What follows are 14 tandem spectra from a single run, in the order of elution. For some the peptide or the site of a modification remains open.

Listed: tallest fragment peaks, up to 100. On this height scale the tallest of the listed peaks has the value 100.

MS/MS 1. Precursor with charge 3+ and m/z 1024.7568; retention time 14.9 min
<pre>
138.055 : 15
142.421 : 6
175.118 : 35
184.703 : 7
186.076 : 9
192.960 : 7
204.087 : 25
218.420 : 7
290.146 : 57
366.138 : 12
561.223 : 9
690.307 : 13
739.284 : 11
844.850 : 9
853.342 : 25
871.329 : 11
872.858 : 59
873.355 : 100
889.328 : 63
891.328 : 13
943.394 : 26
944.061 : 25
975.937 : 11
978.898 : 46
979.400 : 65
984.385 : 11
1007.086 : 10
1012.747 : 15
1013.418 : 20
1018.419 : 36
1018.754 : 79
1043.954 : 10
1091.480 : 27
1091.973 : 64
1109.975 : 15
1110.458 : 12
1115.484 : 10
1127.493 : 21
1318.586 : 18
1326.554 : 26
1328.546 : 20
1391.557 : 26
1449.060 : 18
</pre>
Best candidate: NECNQCKAPKPDGPGGGPGGSHMGGNYGDDR
Certainty: 90%
Theoretical neutral mass: 3071.2668 Da
Precursor error: -5.9 ppm
Identified fragments: 175.12 [y1], 290.15 [y2], 853.34 [y8], 984.39 [y9], 561.22 [y10^2], 872.86 [y19^2], 978.90 [y21^2], 1091.48 [y23^2], 1110.46 [b23^2], 1018.75 [precursor-18^3], 873.36 [y19^2 13C], 979.40 [y21^2 13C], 1091.97 [y23^2 13C]

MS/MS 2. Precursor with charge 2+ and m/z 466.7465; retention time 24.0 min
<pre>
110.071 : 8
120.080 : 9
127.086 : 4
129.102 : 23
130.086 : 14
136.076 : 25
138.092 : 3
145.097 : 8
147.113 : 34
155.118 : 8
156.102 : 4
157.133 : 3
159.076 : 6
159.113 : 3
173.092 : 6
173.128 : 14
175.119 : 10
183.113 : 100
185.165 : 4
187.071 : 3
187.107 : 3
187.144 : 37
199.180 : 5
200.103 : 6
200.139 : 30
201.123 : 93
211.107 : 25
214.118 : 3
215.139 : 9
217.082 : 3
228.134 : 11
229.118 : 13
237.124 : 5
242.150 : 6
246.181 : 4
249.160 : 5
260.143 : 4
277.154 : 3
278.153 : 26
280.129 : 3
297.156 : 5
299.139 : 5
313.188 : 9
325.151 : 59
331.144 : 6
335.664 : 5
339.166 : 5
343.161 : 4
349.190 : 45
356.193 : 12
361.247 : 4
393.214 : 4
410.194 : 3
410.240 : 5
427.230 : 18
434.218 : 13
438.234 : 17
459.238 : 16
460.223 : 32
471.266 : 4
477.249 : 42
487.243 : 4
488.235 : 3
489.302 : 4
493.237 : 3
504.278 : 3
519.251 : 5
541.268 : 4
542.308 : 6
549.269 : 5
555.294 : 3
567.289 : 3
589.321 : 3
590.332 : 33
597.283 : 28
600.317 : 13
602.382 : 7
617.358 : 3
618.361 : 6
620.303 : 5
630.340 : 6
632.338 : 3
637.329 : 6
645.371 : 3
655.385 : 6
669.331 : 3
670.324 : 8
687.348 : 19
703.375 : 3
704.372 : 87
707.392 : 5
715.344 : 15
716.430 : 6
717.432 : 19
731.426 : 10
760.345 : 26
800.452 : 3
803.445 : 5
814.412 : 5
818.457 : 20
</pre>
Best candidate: EVNLQAMK
Certainty: 99%
Theoretical neutral mass: 931.4797 Da
Precursor error: -1.3 ppm
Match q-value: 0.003
Identified fragments: 147.11 [y1], 278.15 [y2], 349.19 [y3], 477.25 [y4], 590.33 [y5], 704.37 [y6], 803.45 [y7], 229.12 [b2], 343.16 [b3], 129.10 [y1-18], 130.09 [y1-17], 260.14 [y2-18], 459.24 [y4-18], 460.22 [y4-17], 687.35 [y6-17], 211.11 [b2-18], 325.15 [b3-18], 438.23 [b4-18], 637.33 [b6-18], 201.12 [a2], 200.10 [internal-QA], 200.14 [internal-NL-28], 214.12 [internal-VN], 228.13 [internal-NL], 242.15 [internal-LQ], 313.19 [internal-LQA], 331.14 [internal-QAM], 356.19 [internal-NLQ], 427.23 [internal-NLQA]

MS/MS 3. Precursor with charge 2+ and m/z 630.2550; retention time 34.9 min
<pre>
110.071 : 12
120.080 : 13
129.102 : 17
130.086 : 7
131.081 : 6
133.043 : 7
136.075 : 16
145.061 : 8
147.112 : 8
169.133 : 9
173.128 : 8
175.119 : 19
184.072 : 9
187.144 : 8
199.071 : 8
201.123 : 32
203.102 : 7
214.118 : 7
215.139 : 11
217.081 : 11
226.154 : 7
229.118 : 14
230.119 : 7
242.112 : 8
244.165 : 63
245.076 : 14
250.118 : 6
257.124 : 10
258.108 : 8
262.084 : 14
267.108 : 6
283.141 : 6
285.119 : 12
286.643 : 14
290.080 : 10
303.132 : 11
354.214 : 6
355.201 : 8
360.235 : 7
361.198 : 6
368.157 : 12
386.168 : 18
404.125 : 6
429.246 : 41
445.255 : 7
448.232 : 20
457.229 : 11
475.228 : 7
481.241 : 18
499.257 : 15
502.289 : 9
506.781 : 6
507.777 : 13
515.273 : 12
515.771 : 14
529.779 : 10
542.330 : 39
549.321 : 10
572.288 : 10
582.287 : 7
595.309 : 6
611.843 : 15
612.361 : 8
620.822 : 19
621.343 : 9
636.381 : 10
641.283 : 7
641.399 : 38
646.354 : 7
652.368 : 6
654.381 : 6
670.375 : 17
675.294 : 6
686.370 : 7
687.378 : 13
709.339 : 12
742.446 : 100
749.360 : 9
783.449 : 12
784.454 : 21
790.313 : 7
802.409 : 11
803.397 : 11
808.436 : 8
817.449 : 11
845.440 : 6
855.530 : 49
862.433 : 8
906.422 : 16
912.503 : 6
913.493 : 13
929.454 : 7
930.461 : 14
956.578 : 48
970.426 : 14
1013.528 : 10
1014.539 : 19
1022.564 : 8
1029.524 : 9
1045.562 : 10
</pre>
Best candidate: C[+57.0215]ENM[+15.9949]NFSWR
Certainty: 85%
Theoretical neutral mass: 1258.4859 Da
Precursor error: +7.6 ppm
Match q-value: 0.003
Identified fragments: 175.12 [y1], 361.20 [y2], 448.23 [y3], 595.31 [y4], 709.34 [y5], 970.43 [y7], 290.08 [b2], 404.13 [b3], 906.42 [y7-64], 133.04 [a1], 262.08 [a2], 120.08 [Imm-F]

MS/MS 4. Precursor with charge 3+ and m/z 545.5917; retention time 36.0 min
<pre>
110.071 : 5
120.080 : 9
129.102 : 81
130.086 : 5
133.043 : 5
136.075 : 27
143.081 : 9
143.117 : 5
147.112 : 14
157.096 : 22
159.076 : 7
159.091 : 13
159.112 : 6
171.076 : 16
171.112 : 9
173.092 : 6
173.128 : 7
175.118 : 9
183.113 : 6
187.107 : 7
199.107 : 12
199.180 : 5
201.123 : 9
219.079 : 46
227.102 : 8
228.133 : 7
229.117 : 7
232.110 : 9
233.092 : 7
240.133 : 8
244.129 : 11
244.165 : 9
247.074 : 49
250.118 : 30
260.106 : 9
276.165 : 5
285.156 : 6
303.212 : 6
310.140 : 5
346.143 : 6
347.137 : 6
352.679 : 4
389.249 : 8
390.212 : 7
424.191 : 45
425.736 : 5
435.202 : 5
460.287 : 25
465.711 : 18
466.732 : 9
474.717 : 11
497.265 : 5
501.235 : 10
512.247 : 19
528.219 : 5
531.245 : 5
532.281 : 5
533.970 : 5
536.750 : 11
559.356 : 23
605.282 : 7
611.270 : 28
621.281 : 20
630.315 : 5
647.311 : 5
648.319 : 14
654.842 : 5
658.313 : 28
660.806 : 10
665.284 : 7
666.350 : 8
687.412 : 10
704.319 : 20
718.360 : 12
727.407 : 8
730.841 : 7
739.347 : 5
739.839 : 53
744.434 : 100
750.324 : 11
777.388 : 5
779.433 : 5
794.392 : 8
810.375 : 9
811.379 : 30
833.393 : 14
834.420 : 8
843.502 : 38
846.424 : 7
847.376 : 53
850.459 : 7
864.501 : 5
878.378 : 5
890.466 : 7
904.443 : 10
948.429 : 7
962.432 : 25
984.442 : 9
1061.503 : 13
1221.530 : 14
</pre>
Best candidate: GVASVC[+57.0215]VEDWNN[+0.9840]RK
Certainty: 80%
Next best: GVASVC[+57.0215]VEDWN[+0.9840]NRK (confidence 20%)
Same sequence; the site is what is uncertain.
Identified fragments for the leading candidate: 147.11 [y1], 303.21 [y2], 532.28 [y4], 718.36 [y5], 833.39 [y6], 962.43 [y7], 1061.50 [y8], 531.25 [y8^2], 1221.53 [y9], 611.27 [y9^2], 660.81 [y10^2], 704.32 [y11^2], 739.84 [y12^2], 157.10 [b2], 228.13 [b3], 130.09 [y1-17], 730.84 [y12-18^2], 129.10 [a2], 347.14 [internal-SVC[+57.0215]], 133.04 [Imm-C(cam)], 159.09 [Imm-W]

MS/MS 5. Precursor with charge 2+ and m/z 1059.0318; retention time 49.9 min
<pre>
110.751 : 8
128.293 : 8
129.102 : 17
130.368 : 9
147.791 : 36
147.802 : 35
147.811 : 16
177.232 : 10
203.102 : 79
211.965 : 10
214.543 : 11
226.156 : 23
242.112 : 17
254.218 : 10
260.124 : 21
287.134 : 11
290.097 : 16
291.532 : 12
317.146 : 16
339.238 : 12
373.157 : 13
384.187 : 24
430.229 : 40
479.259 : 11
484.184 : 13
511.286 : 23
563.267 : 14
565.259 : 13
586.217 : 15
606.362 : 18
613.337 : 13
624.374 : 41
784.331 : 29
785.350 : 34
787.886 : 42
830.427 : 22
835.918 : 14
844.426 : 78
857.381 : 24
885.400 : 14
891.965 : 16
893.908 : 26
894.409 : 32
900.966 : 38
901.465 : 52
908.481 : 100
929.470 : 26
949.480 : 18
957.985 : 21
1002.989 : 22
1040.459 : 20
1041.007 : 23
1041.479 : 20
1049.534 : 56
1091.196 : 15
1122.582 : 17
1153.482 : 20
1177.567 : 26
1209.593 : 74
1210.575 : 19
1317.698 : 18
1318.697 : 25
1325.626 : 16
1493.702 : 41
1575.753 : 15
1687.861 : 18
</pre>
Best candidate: IPKPSTPPGSSC[+57.0215]PPGNILGGPS
Certainty: 90%
Theoretical neutral mass: 2116.0623 Da
Precursor error: -6.3 ppm
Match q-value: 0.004
Identified fragments: 203.10 [y2], 260.12 [y3], 317.15 [y4], 430.23 [y5], 908.48 [y10], 1493.70 [y16], 339.24 [b3], 624.37 [b6], 1209.59 [b12], 787.89 [b16^2], 1687.86 [b17], 844.43 [b17^2], 900.97 [b18^2], 929.47 [b19^2], 957.99 [b20^2], 242.11 [y3-18], 606.36 [b6-18], 835.92 [b17-17^2], 891.97 [b18-18^2], 949.48 [b20-17^2], 226.16 [internal-PK], 479.26 [internal-PPGNI], 511.29 [internal-PKPST], 901.47 [b18^2 13C]

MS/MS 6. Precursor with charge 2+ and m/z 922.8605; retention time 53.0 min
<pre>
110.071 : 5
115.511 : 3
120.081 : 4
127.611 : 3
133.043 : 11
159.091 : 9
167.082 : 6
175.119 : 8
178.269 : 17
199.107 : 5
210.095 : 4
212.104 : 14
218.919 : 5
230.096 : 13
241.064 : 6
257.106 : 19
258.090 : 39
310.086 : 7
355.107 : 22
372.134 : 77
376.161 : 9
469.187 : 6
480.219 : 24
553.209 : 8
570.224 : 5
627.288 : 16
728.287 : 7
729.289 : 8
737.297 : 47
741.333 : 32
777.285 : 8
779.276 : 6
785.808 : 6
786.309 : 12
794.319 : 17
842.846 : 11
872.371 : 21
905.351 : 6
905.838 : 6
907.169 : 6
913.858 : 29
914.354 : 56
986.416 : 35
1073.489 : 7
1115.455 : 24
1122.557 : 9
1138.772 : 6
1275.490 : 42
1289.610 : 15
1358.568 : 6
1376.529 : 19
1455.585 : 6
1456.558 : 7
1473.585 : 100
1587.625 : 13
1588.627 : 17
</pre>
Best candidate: C[+57.0215]PNPTC[+57.0215]ENMNFSW[+31.9898]R
Certainty: 90%
Theoretical neutral mass: 1843.7076 Da
Precursor error: -0.6 ppm
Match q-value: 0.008
Identified fragments: 175.12 [y1], 480.22 [y3], 627.29 [y4], 741.33 [y5], 872.37 [y6], 986.42 [y7], 1115.46 [y8], 1275.49 [y9], 1376.53 [y10], 1473.59 [y11], 737.30 [y11^2], 1587.63 [y12], 794.32 [y12^2], 842.85 [y13^2], 258.09 [b2], 372.13 [b3], 469.19 [b4], 376.16 [y2-17], 1455.59 [y11-18], 1456.56 [y11-17], 728.29 [y11-18^2], 785.81 [y12-17^2], 355.11 [b3-17], 553.21 [b5-17], 133.04 [a1], 230.10 [a2], 913.86 [precursor-18^2], 914.35 [precursor-17^2], 199.11 [internal-PT], 212.10 [internal-PN], 120.08 [Imm-F], 159.09 [Imm-W], 786.31 [y12-17^2 13C], 1588.63 [y12 13C]

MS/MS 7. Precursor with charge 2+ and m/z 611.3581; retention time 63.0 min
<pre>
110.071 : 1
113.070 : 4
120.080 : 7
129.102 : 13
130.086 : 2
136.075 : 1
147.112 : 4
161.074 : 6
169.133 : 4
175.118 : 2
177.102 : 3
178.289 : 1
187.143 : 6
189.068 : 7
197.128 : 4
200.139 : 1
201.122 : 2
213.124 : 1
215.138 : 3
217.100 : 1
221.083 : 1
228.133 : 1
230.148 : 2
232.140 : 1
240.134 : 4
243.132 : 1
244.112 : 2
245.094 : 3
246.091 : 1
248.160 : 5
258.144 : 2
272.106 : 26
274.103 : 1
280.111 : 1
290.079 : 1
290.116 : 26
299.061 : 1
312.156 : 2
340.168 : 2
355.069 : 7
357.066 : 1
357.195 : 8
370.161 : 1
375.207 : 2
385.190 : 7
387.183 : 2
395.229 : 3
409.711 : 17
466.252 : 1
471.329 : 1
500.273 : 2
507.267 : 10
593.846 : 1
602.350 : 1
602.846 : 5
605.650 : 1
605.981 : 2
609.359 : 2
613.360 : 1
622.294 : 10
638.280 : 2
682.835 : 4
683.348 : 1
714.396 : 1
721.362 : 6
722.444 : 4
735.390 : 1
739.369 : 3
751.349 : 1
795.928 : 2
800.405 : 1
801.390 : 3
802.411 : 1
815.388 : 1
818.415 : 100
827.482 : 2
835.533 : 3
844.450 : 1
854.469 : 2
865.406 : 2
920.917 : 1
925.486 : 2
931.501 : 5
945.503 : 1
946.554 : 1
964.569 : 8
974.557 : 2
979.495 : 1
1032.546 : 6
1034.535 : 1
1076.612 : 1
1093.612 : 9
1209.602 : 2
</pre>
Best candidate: VGTELLSLVYK
Certainty: 80%
Identified fragments: 147.11 [y1], 609.36 [y5], 722.44 [y6], 835.53 [y7], 964.57 [y8], 258.14 [b3], 387.18 [b4], 500.27 [b5], 613.36 [b6], 130.09 [y1-17], 946.55 [y8-18], 240.13 [b3-18], 129.10 [a2], 230.15 [a3], 602.35 [precursor-18^2], 602.85 [precursor-17^2], 136.08 [Imm-Y]

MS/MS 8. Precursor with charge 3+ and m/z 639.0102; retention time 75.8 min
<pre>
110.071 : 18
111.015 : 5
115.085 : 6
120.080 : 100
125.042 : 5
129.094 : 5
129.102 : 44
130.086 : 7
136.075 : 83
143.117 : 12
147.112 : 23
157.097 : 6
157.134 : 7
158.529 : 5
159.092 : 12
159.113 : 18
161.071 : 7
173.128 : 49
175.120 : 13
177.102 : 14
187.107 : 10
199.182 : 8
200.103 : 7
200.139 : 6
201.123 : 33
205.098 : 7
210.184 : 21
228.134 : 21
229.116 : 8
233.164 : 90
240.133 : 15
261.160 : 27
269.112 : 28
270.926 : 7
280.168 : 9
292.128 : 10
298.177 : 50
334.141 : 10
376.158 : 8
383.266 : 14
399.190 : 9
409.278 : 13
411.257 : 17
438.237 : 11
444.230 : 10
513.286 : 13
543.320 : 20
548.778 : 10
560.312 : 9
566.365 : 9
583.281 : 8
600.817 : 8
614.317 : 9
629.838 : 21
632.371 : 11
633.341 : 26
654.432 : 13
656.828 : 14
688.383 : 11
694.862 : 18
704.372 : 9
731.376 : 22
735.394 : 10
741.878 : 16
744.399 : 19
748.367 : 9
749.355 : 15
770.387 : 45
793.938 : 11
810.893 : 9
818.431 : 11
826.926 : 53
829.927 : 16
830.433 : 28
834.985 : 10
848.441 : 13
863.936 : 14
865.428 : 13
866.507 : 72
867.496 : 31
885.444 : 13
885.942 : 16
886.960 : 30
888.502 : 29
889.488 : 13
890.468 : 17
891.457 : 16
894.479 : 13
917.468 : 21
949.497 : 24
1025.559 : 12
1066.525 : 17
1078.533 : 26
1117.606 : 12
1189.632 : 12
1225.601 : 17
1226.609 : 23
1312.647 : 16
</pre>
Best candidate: KQVEELYHSLLELGEK
Certainty: 70%
Identified fragments: 147.11 [y1], 688.38 [y6], 888.50 [y8], 1025.56 [y9], 513.29 [y9^2], 829.93 [y14^2], 614.32 [b5], 890.47 [b7], 735.39 [b12^2], 129.10 [y1-18], 130.09 [y1-17], 885.44 [y15-17^2], 240.13 [b2-17], 120.08 [b2-18^2], 548.78 [b9-18^2], 633.34 [precursor-17^3], 110.07 [Imm-H], 136.08 [Imm-Y], 830.43 [y14^2 13C], 885.94 [y15-17^2 13C]

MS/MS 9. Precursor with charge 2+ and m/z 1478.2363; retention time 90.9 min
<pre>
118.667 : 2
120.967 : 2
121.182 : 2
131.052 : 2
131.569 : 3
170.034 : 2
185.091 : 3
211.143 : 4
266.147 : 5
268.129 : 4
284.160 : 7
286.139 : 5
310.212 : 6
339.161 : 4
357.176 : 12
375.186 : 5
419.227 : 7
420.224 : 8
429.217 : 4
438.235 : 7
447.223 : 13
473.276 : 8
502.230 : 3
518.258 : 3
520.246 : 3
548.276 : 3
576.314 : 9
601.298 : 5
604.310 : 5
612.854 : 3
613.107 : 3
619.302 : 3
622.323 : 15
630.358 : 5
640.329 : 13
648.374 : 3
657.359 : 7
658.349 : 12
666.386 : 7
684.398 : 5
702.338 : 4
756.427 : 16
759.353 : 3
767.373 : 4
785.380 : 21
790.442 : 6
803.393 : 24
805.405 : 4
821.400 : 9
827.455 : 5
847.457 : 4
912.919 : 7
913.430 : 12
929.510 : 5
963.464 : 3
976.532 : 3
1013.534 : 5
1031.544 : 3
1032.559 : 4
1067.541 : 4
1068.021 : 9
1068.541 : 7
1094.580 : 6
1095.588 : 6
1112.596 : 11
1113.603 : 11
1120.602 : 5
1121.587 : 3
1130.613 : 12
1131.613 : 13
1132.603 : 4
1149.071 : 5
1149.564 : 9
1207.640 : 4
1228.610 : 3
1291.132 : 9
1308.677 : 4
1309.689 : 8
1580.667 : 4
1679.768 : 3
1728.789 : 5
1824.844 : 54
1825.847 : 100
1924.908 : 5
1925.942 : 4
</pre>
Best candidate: TTTAPSVYPLVPGC[+57.0215]SDTSGSSVTLGC[+57.0215]LVK via the M+1 peak
Certainty: 90%
Theoretical neutral mass: 2953.4413 Da
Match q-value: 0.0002
Identified fragments: 576.31 [y5], 790.44 [y7], 976.53 [y9], 1120.60 [y11], 1207.64 [y12], 1308.68 [y13], 1824.84 [y18], 912.92 [y18^2], 1067.54 [y21^2], 1149.07 [y22^2], 375.19 [b4], 658.35 [b7], 821.40 [b8], 1031.54 [b10], 1130.61 [b11], 185.09 [b2-18], 286.14 [b3-18], 357.18 [b4-18], 640.33 [b7-18], 803.39 [b8-18], 1013.53 [b10-18], 1112.60 [b11-18], 266.15 [internal-PSV-18], 284.16 [internal-PSV], 310.21 [internal-PLV], 447.22 [internal-PSVY], 473.28 [internal-VYPL], 657.36 [internal-PSVYPL], 1113.60 [b11-18 13C], 1131.61 [b11 13C], 1149.56 [y22^2 13C], 1309.69 [y13 13C], 1825.85 [y18 13C]

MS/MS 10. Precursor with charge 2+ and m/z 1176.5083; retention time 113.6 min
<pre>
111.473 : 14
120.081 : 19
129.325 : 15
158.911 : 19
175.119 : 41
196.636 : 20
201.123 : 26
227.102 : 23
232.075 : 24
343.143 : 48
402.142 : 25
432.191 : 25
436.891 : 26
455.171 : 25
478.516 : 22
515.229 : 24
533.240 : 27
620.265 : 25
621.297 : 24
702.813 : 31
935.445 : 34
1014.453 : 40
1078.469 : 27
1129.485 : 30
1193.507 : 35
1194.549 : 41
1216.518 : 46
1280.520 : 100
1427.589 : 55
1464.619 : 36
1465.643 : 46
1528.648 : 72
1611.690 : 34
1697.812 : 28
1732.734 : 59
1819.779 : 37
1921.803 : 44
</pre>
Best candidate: LSC[+57.0215]ATSGFTFSDFYM[+15.9949]EW[+31.9898]VR
Certainty: 85%
Theoretical neutral mass: 2350.9875 Da
Precursor error: +6.2 ppm
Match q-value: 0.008
Identified fragments: 175.12 [y1], 621.30 [y4], 1078.47 [y7], 1193.51 [y8], 1280.52 [y9], 1427.59 [y10], 1528.65 [y11], 1732.73 [y13], 1819.78 [y14], 201.12 [b2], 432.19 [b4], 533.24 [b5], 620.27 [b6], 343.14 [b3-18], 515.23 [b5-18], 232.08 [internal-C[+57.0215]A], 120.08 [Imm-F]

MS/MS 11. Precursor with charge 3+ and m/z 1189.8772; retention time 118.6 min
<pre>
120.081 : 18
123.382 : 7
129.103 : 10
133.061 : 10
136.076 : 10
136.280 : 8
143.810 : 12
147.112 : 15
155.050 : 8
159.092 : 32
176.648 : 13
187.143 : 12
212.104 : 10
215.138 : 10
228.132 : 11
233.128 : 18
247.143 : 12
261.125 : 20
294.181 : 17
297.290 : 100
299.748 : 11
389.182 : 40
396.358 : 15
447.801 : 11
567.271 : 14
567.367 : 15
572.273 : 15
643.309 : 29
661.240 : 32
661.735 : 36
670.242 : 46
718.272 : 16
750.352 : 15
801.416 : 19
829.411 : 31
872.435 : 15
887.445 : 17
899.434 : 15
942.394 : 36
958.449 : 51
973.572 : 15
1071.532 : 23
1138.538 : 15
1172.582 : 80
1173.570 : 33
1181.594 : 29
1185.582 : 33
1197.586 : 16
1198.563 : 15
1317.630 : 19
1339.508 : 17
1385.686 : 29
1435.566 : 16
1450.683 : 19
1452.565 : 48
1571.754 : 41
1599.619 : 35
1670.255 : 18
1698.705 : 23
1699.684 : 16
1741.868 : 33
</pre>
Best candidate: HDSEQDNSD[-18.0106]NNTIFVQGLGENVTIESVADYFK
Certainty: 20%
Next best: HD[-18.0106]SEQDNSDNNTIFVQGLGENVTIESVADYFK (confidence 20%); HDSEQD[-18.0106]NSDNNTIFVQGLGENVTIESVADYFK (confidence 20%); HDSEQDNSDNNT[-18.0106]IFVQGLGENVTIESVADYFK (confidence 10%)
Same sequence; the site is what is uncertain.
Identified fragments for the leading candidate: 147.11 [y1], 294.18 [y2], 572.27 [y4], 643.31 [y5], 829.41 [y7], 958.45 [y8], 1071.53 [y9], 1172.58 [y10], 1385.69 [y12], 1571.75 [y14], 1741.87 [y16], 670.24 [b12^2], 1452.57 [b13], 1599.62 [b14], 1698.71 [b15], 942.39 [b17^2], 129.10 [y1-18], 661.24 [b12-18^2], 661.74 [b12-17^2], 718.27 [b13-17^2], 187.14 [internal-TI-28], 215.14 [internal-TI], 228.13 [internal-VQ], 247.14 [internal-FV], 120.08 [Imm-F], 136.08 [Imm-Y]

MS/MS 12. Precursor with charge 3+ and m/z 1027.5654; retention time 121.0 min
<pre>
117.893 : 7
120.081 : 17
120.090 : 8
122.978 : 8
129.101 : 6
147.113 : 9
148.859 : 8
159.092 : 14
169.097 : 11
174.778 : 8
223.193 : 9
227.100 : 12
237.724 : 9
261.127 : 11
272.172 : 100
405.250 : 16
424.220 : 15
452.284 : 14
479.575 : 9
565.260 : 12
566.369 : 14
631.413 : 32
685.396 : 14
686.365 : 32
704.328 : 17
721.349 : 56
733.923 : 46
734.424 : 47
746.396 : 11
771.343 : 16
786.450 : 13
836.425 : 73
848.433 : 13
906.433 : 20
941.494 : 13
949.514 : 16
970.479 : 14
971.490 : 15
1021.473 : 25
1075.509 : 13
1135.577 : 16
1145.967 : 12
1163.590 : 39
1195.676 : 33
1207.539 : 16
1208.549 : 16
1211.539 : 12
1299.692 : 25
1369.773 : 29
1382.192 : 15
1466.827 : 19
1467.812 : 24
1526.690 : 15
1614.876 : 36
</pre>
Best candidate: GPALLPPPPQM[+15.9949]LAPAFPPPLLLPPPTGDPR
Certainty: 30%
Identified fragments: 272.17 [y2], 836.43 [y8], 949.51 [y9], 1369.77 [y13], 685.40 [y13^2], 1466.83 [y14], 733.92 [y14^2], 452.28 [b5], 1299.69 [b13], 1467.81 [b15], 1614.88 [b16], 721.35 [y7-18], 169.10 [internal-PA], 261.13 [internal-M[+15.9949]L], 405.25 [internal-LPPP], 565.26 [internal-PPPTGD], 631.41 [internal-PPPLLL], 120.08 [Imm-F], 734.42 [y14^2 13C]

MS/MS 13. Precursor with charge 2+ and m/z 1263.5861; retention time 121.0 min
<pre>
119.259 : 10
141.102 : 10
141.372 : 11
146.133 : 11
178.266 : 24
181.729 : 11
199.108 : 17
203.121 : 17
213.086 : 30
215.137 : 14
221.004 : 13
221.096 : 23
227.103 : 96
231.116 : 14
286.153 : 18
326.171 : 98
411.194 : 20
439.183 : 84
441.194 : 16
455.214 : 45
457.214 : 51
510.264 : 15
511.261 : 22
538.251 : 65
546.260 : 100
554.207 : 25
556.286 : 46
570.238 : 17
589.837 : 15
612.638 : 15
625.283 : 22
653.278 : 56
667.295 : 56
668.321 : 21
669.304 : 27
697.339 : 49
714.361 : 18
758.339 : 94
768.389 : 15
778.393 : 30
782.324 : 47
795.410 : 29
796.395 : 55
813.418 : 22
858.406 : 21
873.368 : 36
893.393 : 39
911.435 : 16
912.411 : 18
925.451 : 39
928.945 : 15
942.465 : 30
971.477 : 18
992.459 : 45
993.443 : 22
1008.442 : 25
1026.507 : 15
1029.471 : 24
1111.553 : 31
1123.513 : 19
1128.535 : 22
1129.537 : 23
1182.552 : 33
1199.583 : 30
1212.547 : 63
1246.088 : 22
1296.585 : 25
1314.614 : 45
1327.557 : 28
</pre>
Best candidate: VWGNVGTVEWADPIEDPDPEVMA
Certainty: 90%
Theoretical neutral mass: 2525.1421 Da
Precursor error: +6.2 ppm
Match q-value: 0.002
Identified fragments: 221.10 [y2], 546.26 [y5], 758.34 [y7], 873.37 [y8], 1212.55 [y11], 1327.56 [y12], 286.15 [b2], 457.21 [b4], 556.29 [b5], 714.36 [b7], 813.42 [b8], 942.47 [b9], 1128.54 [b10], 1199.58 [b11], 1314.61 [b12], 697.34 [b7-17], 795.41 [b8-18], 796.40 [b8-17], 925.45 [b9-17], 1182.55 [b11-17], 1296.59 [b12-18], 326.17 [internal-DPI], 439.18 [internal-PDPE], 455.21 [internal-DPIE], 538.25 [internal-PDPEV], 667.30 [internal-PIEDPD], 1129.54 [b10 13C]

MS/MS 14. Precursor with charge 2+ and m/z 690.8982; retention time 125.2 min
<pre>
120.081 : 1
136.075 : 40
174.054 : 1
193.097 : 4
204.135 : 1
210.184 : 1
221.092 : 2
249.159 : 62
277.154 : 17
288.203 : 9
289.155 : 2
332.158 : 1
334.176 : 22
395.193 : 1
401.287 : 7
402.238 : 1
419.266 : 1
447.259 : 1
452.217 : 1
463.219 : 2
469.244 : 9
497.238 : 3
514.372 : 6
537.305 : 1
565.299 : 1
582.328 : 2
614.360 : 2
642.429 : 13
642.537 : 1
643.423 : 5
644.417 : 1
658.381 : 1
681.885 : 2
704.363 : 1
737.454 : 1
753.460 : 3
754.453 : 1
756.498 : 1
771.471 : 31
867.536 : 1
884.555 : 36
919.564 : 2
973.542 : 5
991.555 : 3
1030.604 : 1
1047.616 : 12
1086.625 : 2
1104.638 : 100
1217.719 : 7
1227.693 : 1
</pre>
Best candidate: YLGYLEQLLRL
Certainty: 99%
Theoretical neutral mass: 1379.7813 Da
Precursor error: +0.4 ppm
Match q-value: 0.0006
Identified fragments: 288.20 [y2], 401.29 [y3], 514.37 [y4], 642.43 [y5], 771.47 [y6], 884.56 [y7], 1047.62 [y8], 1104.64 [y9], 1217.72 [y10], 277.15 [b2], 334.18 [b3], 497.24 [b4], 753.46 [y6-18], 867.54 [y7-17], 1086.63 [y9-18], 249.16 [a2], 469.24 [a4], 681.89 [precursor-18^2], 193.10 [internal-GY-28], 221.09 [internal-GY], 447.26 [internal-LGYL], 463.22 [internal-GYLE], 136.08 [Imm-Y]

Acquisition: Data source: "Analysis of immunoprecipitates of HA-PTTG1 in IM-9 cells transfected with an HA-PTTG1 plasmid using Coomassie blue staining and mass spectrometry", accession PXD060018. Source organism: Homo sapiens. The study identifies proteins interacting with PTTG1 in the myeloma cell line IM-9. Anti-HA immunoprecipitation from IM-9 cells transfected with HA-PTTG1; SDS-PAGE, Coomassie-stained bands excised, alkylated, trypsin-digested; nano-LC-MS/MS on LTQ Orbitrap with 1100 HPLC. Sample details: strain: IM-9; material: cells; genotype: overexpression of HA-PTTG1; treatment: anti-HA immunoprecipitation (bait HA-PTTG1); extract: anti-HA agarose immunoprecipitate, SDS-PAGE gel bands. Digest: trypsin. Note that the data were acquired on LTQ Orbitrap with HCD fragmentation.